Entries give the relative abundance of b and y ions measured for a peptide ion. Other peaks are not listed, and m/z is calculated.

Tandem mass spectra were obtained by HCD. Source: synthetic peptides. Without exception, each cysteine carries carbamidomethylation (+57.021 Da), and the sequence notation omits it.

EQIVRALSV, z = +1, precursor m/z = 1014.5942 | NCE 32
<peaks>
205.118; 3.0 y2
258.108; 81.2 b2
371.193; 81.2 b3
470.261; 14.9 b4
545.341; 18.8 y5
626.362; 99.0 b5
644.409; 14.0 y6
697.399; 25.9 b6
757.493; 8.7 y7
810.483; 23.4 b7
885.552; 100.0 y8
897.515; 56.5 b8
</peaks>

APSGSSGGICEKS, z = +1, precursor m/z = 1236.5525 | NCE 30
<peaks>
523.218; 66.4 y4
693.324; 45.2 y6
714.342; 84.8 b9
750.345; 44.2 y7
837.377; 44.1 y8
874.372; 35.8 b10
981.431; 68.8 y10
1003.415; 73.5 b11
1068.463; 33.2 y11
1131.510; 100.0 b12
1165.515; 70.0 y12
</peaks>

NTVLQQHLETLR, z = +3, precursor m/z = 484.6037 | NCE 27
<peaks>
175.119; 3.9 y1
216.098; 18.6 b2
288.203; 0.9 y2
315.166; 4.8 b3
384.722; 5.9 y6²⁺
389.251; 4.7 y3
428.250; 0.6 b4
448.751; 6.4 y7²⁺
512.780; 15.8 y8²⁺
518.293; 10.4 y4
569.322; 100.0 y9²⁺
582.804; 15.9 b10²⁺
618.857; 65.8 y10²⁺
631.377; 11.2 y5
669.380; 8.6 y11²⁺
768.436; 10.8 y6
821.426; 0.2 b7
896.495; 8.4 y7
1024.553; 3.1 y8
1137.637; 0.6 y9
</peaks>

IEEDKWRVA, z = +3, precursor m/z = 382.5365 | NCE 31
<peaks>
189.123; 3.7 y2
243.134; 3.8 b2
330.203; 7.3 y5²⁺
345.224; 31.9 y3
387.716; 10.0 y6²⁺
452.238; 3.3 y7²⁺
516.759; 9.3 y8²⁺
531.304; 100.0 y4
659.399; 28.4 y5
774.426; 31.4 y6
903.468; 2.8 y7
</peaks>

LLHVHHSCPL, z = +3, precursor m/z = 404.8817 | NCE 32
<peaks>
132.102; 33.2 y1
227.175; 24.3 b2
229.155; 84.7 y2
364.234; 100.0 b3
369.214; 68.0 b6²⁺
412.730; 72.0 b7²⁺
463.303; 22.6 b4
492.745; 48.1 b8²⁺
600.362; 65.9 b5
737.421; 22.2 b6
824.453; 15.2 b7
</peaks>

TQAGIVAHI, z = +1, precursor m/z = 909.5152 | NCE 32
<peaks>
230.114; 22.4 b2
269.161; 100.0 y2
301.151; 10.1 b3
340.198; 50.4 y3
358.172; 28.0 b4
439.266; 37.0 y4
471.256; 30.8 b5
570.325; 13.0 b6
609.372; 9.0 y6
641.362; 12.8 b7
680.409; 15.4 y7
778.421; 34.7 b8
</peaks>

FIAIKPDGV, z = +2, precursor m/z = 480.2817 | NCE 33
<peaks>
118.086; 1.6 y1
175.108; 1.5 y2
261.160; 20.3 b2
290.135; 3.3 y3
332.197; 5.7 b3
387.187; 100.0 y4
406.747; 0.4 y8²⁺
515.282; 35.3 y5
628.366; 10.3 y6
699.404; 52.5 y7
812.488; 4.2 y8
</peaks>

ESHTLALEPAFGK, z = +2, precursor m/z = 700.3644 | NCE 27
<peaks>
147.113; 8.6 y1
204.134; 36.5 y2
217.082; 0.9 b2
351.203; 27.9 y3
354.141; 37.4 b3
422.240; 4.4 y4
441.222; 0.9 b8²⁺
455.188; 40.3 b4
489.748; 3.5 b9²⁺
519.293; 100.0 y5
525.267; 2.0 b10²⁺
568.273; 29.5 b5
592.327; 90.1 y11²⁺
598.801; 1.0 b11²⁺
635.843; 21.7 y12²⁺
639.310; 29.9 b6
648.335; 26.9 y6
752.394; 20.0 b7
761.419; 43.4 y7
832.456; 87.4 y8
881.436; 39.3 b8
945.540; 62.0 y9
1046.588; 55.3 y10
1049.526; 9.2 b10
1183.647; 2.3 y11
1196.595; 7.6 b11
1253.616; 3.8 b12
</peaks>

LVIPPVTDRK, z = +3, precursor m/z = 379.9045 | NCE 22
<peaks>
147.113; 0.2 y1
152.111; 0.6 y2²⁺
213.160; 15.7 b2
260.148; 0.5 y4²⁺
303.214; 1.0 y2
309.682; 0.1 y5²⁺
326.244; 1.2 b3
358.208; 6.8 y6²⁺
406.735; 100.0 y7²⁺
418.241; 0.7 y3
423.297; 2.0 b4
463.277; 28.9 y8²⁺
512.811; 1.4 y9²⁺
519.289; 5.4 y4
520.349; 1.0 b5
618.357; 1.2 y5
715.410; 16.7 y6
812.462; 2.9 y7
</peaks>

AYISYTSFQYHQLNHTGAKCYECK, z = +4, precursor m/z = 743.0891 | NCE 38
<peaks>
147.113; 20.4 y1
235.108; 100.0 b2
307.143; 58.0 y2
348.192; 6.6 b3
435.224; 5.5 b4
436.186; 9.5 y3
599.249; 17.7 y4
759.280; 26.8 y5
791.356; 9.1 y19³⁺
873.396; 13.8 y14²⁺
887.375; 14.3 y6
888.404; 7.9 b22³⁺
954.928; 14.3 y15²⁺
1015.434; 34.6 y8
1116.481; 24.0 y9
1136.007; 9.7 y18²⁺
1253.540; 11.4 y10
1367.583; 10.4 y11
1480.667; 6.5 y12
</peaks>

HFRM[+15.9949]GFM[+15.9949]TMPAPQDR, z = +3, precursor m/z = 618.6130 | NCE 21
<peaks>
175.119; 8.8 y1
342.177; 6.2 y6²⁺
470.202; 12.8 b7²⁺
520.726; 26.7 b8²⁺
586.246; 100.0 b9²⁺
670.291; 6.5 b11²⁺
683.347; 92.1 y6
785.352; 5.8 y13²⁺
840.360; 8.1 b14²⁺
858.886; 8.2 y14²⁺
915.435; 5.4 y8
1171.484; 5.8 b9
</peaks>

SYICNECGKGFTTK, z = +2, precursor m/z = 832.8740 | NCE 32
<peaks>
147.113; 19.1 y1
248.160; 20.8 y2
251.103; 100.0 b2
349.208; 21.4 y3
364.187; 19.8 b3
553.298; 30.3 y5
651.284; 49.3 y11²⁺
707.826; 30.6 y12²⁺
738.414; 18.2 y7
898.445; 38.5 y8
1027.488; 21.2 y9
1141.531; 31.7 y10
1301.561; 51.4 y11
1316.540; 7.6 b11
1414.645; 15.7 y12
</peaks>

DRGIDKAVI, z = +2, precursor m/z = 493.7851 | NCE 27
<peaks>
132.102; 4.3 y1
231.170; 19.5 y2
272.135; 2.0 b2
302.207; 1.5 y3
343.185; 4.1 b6²⁺
378.704; 34.8 b7²⁺
428.238; 100.0 b8²⁺
430.302; 2.2 y4
436.272; 17.0 y8²⁺
442.241; 7.3 b4
557.268; 15.0 b5
685.363; 23.4 b6
715.435; 1.4 y7
756.400; 32.2 b7
855.468; 4.7 b8
</peaks>

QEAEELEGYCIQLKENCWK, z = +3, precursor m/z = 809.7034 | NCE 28
<peaks>
147.113; 6.6 y1
258.108; 21.5 b2
329.146; 5.5 b3
333.192; 2.9 y2
458.188; 1.9 b4
489.247; 2.7 y7²⁺
493.223; 2.2 y3
553.277; 2.7 y8²⁺
587.231; 6.9 b5
607.266; 7.3 y4
609.819; 7.6 y9²⁺
689.834; 18.1 y10²⁺
700.315; 1.8 b6
736.308; 13.5 y5
771.366; 13.8 y11²⁺
799.876; 80.3 y12²⁺
864.398; 100.0 y13²⁺
864.403; 100.0 y6
920.940; 65.6 y14²⁺
977.487; 20.7 y7
985.461; 50.5 y15²⁺
1049.982; 24.2 y16²⁺
1085.501; 55.3 y17²⁺
1105.546; 12.5 y8
1150.022; 6.3 y18²⁺
1218.630; 7.5 y9
1378.661; 2.9 y10
1598.745; 2.0 y12
</peaks>